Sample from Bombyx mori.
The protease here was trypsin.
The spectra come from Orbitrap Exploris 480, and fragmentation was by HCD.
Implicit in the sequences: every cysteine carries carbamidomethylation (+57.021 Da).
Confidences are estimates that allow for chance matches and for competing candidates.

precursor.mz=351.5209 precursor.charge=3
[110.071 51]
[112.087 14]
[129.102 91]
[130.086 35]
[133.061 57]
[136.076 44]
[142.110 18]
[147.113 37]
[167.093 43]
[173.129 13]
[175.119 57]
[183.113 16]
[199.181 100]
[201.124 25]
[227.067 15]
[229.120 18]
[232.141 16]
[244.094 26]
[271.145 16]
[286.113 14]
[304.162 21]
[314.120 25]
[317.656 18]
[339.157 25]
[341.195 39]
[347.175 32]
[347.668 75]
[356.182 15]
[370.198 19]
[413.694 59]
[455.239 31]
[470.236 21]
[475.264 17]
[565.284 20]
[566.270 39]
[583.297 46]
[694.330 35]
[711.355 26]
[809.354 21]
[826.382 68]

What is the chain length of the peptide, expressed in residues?
The peptide is 8 residues long.

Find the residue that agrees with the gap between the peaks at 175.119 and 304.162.
Gap: 129.043 | Match: glutamate (E) | Residue mass: 129.043

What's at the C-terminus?
R = arginine.

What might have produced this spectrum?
{"LLDMLYER": "strong"}

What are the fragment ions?
immonium R-NH3 = 112.087, immonium Y = 136.076, y(1) = 175.119, a(2) = 199.181, LD-CO internal = 201.124, LD internal = 229.120, y(2) = 304.162, y(5)-H2O 2+ = 347.175, y(5)-NH3 2+ = 347.668, y(5) 2+ = 356.182, y(6) 2+ = 413.694, b(4)-H2O = 455.239, y(7) 2+ = 470.236, y(5)-NH3 = 694.330, y(5) = 711.355, y(6)-NH3 = 809.354, y(6) = 826.382

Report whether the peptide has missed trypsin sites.
Missed sites: 0.